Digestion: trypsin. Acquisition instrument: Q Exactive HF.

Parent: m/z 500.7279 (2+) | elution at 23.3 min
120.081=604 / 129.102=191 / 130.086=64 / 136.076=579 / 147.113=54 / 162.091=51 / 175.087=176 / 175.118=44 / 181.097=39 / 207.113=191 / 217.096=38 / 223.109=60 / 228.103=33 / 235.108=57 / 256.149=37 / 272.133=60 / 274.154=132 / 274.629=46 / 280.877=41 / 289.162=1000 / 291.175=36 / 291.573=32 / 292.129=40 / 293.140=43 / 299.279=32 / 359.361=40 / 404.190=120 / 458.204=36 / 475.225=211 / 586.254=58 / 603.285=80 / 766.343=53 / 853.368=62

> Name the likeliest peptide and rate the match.
- FSYQAN[Deamidated]NR | firm, 99%

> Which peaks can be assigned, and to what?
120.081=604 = imm(F) / 129.102=191 = unassigned / 130.086=64 = unassigned / 136.076=579 = imm(Y) / 147.113=54 = unassigned / 162.091=51 = unassigned / 175.087=176 = unassigned / 175.118=44 = y1 / 181.097=39 = unassigned / 207.113=191 = a2 / 217.096=38 = b2-H2O / 223.109=60 = unassigned / 228.103=33 = unassigned / 235.108=57 = b2 / 256.149=37 = unassigned / 272.133=60 = y2-NH3 / 274.154=132 = unassigned / 274.629=46 = unassigned / 280.877=41 = unassigned / 289.162=1000 = y2 / 291.175=36 = unassigned / 291.573=32 = unassigned / 292.129=40 = internal YQ / 293.140=43 = unassigned / 299.279=32 = unassigned / 359.361=40 = unassigned / 404.190=120 = y3 / 458.204=36 = y4-NH3 / 475.225=211 = y4 / 586.254=58 = y5-NH3 / 603.285=80 = y5 / 766.343=53 = y6 / 853.368=62 = y7

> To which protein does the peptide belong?
FoP domain-containing protein, putative (PF3D7_0519700, C0H4F1), residues 28 to 35.

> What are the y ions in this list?
y1, y2, y3, y4, y5, y6 and y7.

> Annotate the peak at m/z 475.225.
At m/z 475.225 the ion is y4, which denotes the last 4 residues (ANNR), charge 1+.